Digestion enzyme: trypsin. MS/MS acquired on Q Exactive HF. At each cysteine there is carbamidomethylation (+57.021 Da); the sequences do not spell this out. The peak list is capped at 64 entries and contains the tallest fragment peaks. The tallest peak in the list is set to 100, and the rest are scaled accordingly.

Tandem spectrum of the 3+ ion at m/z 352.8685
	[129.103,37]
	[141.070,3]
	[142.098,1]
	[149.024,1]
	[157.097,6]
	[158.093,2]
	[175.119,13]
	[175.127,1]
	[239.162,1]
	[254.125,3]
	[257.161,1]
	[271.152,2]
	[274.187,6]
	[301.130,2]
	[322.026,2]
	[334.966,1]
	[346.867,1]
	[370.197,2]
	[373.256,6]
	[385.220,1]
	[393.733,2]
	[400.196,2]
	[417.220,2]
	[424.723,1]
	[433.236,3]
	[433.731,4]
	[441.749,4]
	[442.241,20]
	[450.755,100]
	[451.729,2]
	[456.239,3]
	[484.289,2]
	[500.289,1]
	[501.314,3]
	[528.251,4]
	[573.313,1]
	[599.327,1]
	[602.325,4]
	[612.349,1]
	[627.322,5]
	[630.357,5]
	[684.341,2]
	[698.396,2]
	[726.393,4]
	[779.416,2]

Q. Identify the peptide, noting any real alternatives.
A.
1. GVNREQVVR [99%]

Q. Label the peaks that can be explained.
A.
ion	m/z
y7++	450.76
a2	129.10
y7-NH3++	442.24
y1	175.12
y3	373.26
y2	274.19
b2	157.10
y5	630.36
int. NREQ	528.25
y4	501.31
int. NRE	400.20
y1-NH3	158.09
y6++	393.73
b6	684.34
y4-NH3	484.29
int. NR	271.15
y6-NH3++	385.22
y2-NH3	257.16
y8++	500.29
y5-H2O	612.35
precursor-H2O+++	346.87

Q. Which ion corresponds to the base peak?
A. The peak at m/z 450.755 is y7++: the last 7 residues (NREQVVR), charge 2+.